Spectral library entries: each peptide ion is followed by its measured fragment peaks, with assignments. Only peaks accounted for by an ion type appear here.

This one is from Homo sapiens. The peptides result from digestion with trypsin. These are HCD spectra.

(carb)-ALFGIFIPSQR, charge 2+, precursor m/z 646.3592
120.081 679 Imm-F
143.118 174 internal-GI-CO
171.114 117 internal-GI
175.119 390 y1
183.149 223 internal-IP-CO
200.139 145 a2
211.144 147 internal-IP
228.134 755 b2
261.158 141 internal-LF
318.180 192 internal-LFG
375.200 418 b3
432.223 716 b4
470.234 197 y4-NH3
487.261 999 y4
545.307 189 b5
600.345 320 y5
747.414 994 y6
860.492 135 y7
917.517 734 y8
1064.588 260 y9
Probability: 0.99

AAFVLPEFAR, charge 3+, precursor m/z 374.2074
120.081 999 Imm-F
143.081 157 b2
175.119 416 y1
199.108 164 internal-PE-CO
219.149 459 internal-FV-CO
227.103 150 internal-PE
246.156 147 y2
247.143 142 internal-FV
290.150 654 b3
310.163 216 y5++
318.181 108 internal-AFV
361.222 181 a4
376.199 87 y3-NH3
389.216 154 b4
393.224 578 y3
504.255 250 y4-H2O
522.266 433 y4
619.319 799 y5
732.400 128 y6
Probability: 0.99

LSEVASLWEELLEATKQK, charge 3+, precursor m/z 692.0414
102.055 390 Imm-E
129.102 361 y1-H2O
159.092 787 Imm-W
173.129 759 a2
183.113 482 b2-H2O
201.123 820 b2
217.082 290 internal-SE
258.144 190 y2-NH3
312.156 597 b3-H2O
330.166 296 b3
504.315 246 y4
575.352 291 y5
687.868 410 y11++
704.394 450 y6
787.925 519 y13++
817.481 418 y7
823.443 855 y14++
823.945 999 y14++ isotope
872.978 451 y15++
937.500 541 y16++
981.016 599 y17++
1059.610 367 y9
1188.649 516 y10
1374.726 540 y11
Probability: 0.99